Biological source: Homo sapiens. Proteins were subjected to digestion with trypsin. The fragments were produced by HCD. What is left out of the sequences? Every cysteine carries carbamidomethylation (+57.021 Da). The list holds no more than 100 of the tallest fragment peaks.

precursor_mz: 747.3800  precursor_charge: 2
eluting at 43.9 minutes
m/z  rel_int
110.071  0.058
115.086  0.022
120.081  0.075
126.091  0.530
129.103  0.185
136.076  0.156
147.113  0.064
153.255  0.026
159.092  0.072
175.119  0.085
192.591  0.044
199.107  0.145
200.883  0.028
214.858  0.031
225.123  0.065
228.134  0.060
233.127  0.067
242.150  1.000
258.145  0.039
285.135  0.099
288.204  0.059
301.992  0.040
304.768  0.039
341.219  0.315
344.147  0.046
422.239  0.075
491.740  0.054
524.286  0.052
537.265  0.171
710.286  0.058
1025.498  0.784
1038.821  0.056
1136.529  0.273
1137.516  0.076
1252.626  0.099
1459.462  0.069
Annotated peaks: 147.11 (y1 +K) | 422.24 (y3 +FQ) | 537.27 (y4 +D) | 1025.50 (y8) | 1252.63 (y10 +VQ) | 242.15 (b2 +(+42.01)-AK) | 341.22 (b3 +V) | 129.10 (y1-H2O) | 258.15 (y2-NH3) | 1136.53 (y9-NH3) | 225.12 (b2-NH3) | 228.13 (internal-VQ) | 344.15 (internal-LDD) | 120.08 (immonium F) | 136.08 (immonium Y)
Match: (+42.01)-AKVQPYLDDFQK
Confidence: fairly high
Molecular formula: C69H104N16O21 | Calculated mass: 1492.7562 Da | Share of listed intensity explained: 67% | Bonds covered: 6 of 11 | Source protein: Apolipoprotein A-I (APOA1, P02647) | Residues: 119-130 | Taxon: Homo sapiens | Order not fixed by the main ion series: A1-K2, P5-D8, F10-Q11